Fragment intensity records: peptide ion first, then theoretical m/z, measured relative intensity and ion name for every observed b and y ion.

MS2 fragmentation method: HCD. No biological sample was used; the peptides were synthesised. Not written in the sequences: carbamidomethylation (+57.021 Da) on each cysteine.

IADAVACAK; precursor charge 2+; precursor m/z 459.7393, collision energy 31
* 147.113: 44 y1
* 185.128: 43 b2
* 218.150: 6 y2
* 300.155: 17 b3
* 371.193: 8 b4
* 378.181: 21 y3
* 449.218: 32 y4
* 548.286: 28 y5
* 619.323: 30 y6
* 734.350: 100 y7
* 805.387: 67 y8

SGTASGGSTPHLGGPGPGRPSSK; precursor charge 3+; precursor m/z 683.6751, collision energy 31
* 145.061: 7 b2
* 147.113: 4 y1
* 246.108: 26 b3
* 317.146: 5 b4
* 404.178: 3 b5
* 418.230: 5 y4
* 441.743: 3 y9 2+
* 555.307: 4 y12 2+
* 623.836: 6 y13 2+
* 672.363: 43 y14 2+
* 722.886: 5 y15 2+
* 728.405: 5 y7
* 766.402: 7 y16 2+
* 785.426: 5 y8
* 794.913: 21 y17 2+
* 823.424: 64 y18 2+
* 866.940: 100 y19 2+
* 882.479: 12 y9
* 902.458: 39 y20 2+
* 939.501: 8 y10
* 952.982: 3 y21 2+
* 981.493: 3 y22 2+
* 996.522: 27 y11
* 1109.606: 12 y12
* 1343.718: 7 y14

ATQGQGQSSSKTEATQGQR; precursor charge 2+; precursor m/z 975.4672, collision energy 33
* 175.119: 23 y1
* 358.172: 14 b4
* 360.199: 27 y3
* 488.258: 18 y4
* 589.305: 54 y5
* 660.342: 68 y6
* 732.856: 57 y14 2+
* 789.385: 26 y7
* 825.396: 100 y16 2+
* 889.425: 69 y17 2+
* 890.433: 70 y8
* 939.949: 58 y18 2+
* 1018.528: 26 y9
* 1105.560: 30 y10
* 1192.592: 63 y11
* 1279.624: 95 y12
* 1290.592: 17 b13
* 1464.704: 49 y14

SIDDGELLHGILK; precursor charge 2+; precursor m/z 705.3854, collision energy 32
* 147.113: 44 y1
* 201.123: 87 b2
* 260.197: 42 y2
* 316.150: 25 b3
* 373.281: 7 y3
* 397.268: 2 y7 2+
* 430.302: 59 y4
* 431.177: 9 b4
* 461.790: 1 y8 2+
* 488.199: 3 b5
* 490.300: 17 y9 2+
* 519.249: 1 b10 2+
* 547.814: 18 y10 2+
* 567.361: 77 y5
* 605.327: 43 y11 2+
* 617.241: 8 b6
* 661.869: 9 y12 2+
* 680.445: 46 y6
* 730.325: 5 b7
* 793.529: 40 y7
* 843.409: 2 b8
* 922.572: 8 y8
* 979.594: 39 y9
* 1037.490: 10 b10
* 1094.620: 30 y10
* 1150.574: 12 b11
* 1209.647: 100 y11
* 1263.658: 7 b12